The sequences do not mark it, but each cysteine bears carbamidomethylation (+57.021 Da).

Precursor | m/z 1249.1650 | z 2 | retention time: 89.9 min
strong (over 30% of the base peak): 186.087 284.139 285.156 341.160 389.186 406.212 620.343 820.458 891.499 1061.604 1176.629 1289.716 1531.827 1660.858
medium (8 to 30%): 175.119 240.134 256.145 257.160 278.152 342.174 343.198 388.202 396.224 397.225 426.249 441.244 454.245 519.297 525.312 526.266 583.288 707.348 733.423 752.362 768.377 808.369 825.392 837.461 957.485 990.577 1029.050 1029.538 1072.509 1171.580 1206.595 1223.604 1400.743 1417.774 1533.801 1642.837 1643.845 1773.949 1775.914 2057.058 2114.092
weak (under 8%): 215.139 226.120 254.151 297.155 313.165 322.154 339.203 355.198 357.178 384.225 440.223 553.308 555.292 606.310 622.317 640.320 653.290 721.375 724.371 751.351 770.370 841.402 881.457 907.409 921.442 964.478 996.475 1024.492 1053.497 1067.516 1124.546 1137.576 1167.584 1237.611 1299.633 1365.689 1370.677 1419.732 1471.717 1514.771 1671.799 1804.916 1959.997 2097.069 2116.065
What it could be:
- ANVVGPWIENQLDAVASITIQMK | 0.99
Molecular formula: C111H181N29O34S
Bonds covered: 19 of 22
Source protein: F-actin cross-linking protein (DPMN_090261, A0A9D4KXE1)
Position in protein: 637-659
Order not shown by the fragments: A1-N2, P6-W7, M22-K23
Peak identities:
b2 186.087
IT internal 215.139
VGP internal 254.151
PW-CO internal 256.145
a3 257.160
y2 278.152
PW internal 284.139
b3 285.156
GPW internal 341.160
TIQ internal 343.198
IEN internal 357.178
b4 384.225
y3-H2O 388.202
y3-NH3 389.186
PWI internal 397.225
y3 406.212
b5 441.244
GPWI internal 454.245
y4 519.297
PWIE internal 526.266
y5 620.343
b7-NH3 707.348
b7 724.371
y6 733.423
y7 820.458
b8 837.461
y8 891.499
y9 990.577
y18++ 1029.050
y10 1061.604
y11 1176.629
y12 1289.716
y13-NH3 1400.743
y13 1417.774
y14-NH3 1514.771
y14 1531.827
y15-H2O 1642.837
y15-NH3 1643.845
y15 1660.858
y16 1773.949
y18 2057.058
y19-NH3 2097.069
y19 2114.092

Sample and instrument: Material from Dreissena polymorpha was analysed. The proteins underwent trypsin digestion. Data were collected on Q Exactive.